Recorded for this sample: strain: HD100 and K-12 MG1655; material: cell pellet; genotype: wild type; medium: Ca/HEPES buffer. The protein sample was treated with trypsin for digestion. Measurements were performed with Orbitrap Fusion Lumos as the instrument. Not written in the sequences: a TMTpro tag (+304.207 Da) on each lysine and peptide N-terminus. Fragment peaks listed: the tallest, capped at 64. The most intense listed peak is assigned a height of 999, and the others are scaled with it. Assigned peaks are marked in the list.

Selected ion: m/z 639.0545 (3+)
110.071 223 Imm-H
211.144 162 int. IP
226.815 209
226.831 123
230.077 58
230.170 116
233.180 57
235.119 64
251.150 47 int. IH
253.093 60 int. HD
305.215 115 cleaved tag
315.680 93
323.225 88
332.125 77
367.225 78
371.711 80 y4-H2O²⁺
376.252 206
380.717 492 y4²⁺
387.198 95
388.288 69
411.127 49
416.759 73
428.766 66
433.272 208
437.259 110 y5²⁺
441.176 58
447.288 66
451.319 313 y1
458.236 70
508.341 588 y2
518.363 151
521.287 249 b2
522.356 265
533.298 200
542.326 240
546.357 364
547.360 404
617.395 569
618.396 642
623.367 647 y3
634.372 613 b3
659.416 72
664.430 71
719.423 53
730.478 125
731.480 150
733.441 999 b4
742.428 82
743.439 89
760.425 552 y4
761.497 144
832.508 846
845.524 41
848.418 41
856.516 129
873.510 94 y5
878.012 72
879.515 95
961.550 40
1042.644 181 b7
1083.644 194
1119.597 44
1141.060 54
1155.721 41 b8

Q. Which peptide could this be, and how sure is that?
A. SEIVIPVIHDGK, 0.99

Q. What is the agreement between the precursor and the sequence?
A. The error is -1.0 ppm relative to the theoretical m/z of 639.0551.